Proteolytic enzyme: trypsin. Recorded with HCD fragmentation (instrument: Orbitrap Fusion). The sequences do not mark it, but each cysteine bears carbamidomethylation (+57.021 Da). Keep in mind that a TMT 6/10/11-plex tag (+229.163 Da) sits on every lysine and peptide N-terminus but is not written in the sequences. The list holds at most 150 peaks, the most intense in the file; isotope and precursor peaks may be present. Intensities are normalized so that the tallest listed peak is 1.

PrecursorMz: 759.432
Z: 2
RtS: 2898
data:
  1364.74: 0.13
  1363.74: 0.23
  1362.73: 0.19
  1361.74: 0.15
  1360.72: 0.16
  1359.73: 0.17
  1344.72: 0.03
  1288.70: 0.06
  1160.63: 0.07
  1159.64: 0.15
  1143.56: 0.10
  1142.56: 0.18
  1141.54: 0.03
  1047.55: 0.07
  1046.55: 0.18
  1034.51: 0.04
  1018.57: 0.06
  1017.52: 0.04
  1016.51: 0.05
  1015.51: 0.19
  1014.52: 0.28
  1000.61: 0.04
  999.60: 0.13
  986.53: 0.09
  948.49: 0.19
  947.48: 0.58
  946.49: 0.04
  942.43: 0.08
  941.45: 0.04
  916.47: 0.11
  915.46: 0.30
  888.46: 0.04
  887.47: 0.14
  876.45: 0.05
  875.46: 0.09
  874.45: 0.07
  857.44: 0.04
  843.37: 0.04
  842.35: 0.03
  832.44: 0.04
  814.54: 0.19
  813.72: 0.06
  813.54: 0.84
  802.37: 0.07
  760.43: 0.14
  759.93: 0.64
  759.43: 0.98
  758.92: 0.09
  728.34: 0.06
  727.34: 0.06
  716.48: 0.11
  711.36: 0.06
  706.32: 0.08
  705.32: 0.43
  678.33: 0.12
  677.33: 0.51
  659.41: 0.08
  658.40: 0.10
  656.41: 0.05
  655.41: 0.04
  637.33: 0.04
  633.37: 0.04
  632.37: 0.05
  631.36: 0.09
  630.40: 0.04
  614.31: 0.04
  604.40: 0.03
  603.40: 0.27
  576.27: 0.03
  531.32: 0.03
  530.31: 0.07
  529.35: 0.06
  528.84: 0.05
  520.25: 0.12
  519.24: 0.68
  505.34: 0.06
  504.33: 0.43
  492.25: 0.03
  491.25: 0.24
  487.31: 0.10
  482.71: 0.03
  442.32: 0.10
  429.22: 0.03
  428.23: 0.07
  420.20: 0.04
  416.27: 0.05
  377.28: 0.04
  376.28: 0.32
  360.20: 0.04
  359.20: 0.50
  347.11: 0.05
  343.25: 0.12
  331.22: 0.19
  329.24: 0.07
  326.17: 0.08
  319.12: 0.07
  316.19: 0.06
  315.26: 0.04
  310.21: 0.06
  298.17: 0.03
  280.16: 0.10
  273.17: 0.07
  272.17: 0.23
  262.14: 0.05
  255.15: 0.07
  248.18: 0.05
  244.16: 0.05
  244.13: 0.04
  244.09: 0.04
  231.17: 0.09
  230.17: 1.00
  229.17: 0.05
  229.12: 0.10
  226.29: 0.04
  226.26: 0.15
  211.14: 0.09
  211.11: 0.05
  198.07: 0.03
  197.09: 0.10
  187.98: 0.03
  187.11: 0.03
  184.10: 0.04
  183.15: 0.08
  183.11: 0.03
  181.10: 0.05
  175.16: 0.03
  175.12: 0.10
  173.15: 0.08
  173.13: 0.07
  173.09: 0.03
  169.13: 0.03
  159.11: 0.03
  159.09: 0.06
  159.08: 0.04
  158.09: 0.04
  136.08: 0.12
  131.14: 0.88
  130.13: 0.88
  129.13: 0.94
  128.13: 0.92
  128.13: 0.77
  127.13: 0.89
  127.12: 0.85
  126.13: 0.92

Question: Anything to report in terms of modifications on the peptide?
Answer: No, none to report.

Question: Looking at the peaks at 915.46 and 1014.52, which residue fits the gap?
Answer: That is a gap of 99.06, so it matches valine (V) (residue mass 99.07).

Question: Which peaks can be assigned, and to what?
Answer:
376.28	y1
504.33	y2
603.40	y3
716.48	y4
813.54	y5
1159.64	y7
519.24	b2
705.32	b3
802.37	b4
915.46	b5
1014.52	b6
487.31	y2-NH3
331.22	a1
491.25	a2
677.33	a3
887.47	a5
986.53	a6
759.43	prec²⁺
310.21	internal PLV
159.09	immonium W
230.17	cleaved tag
126.13	reporter ion
127.12	reporter ion
127.13	reporter ion
128.13	reporter ion
128.13	reporter ion
129.13	reporter ion
130.13	reporter ion
131.14	reporter ion
231.17	cleaved tag iso1
377.28	y1 iso1
492.25	a2 iso1
505.34	y2 iso1
520.25	b2 iso1
678.33	a3 iso1
706.32	b3 iso1
759.93	prec²⁺ iso1
760.43	prec²⁺ iso2
814.54	y5 iso1
888.46	a5 iso1
916.47	b5 iso1

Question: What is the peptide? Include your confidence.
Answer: ECWPLVQK (0.99)

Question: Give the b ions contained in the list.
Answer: b2, b3, b4, b5 and b6.

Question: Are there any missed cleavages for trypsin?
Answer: No, none.

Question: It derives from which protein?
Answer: KRR1 small subunit processome component homolog (KRR1, Q13601), residues 74 to 81.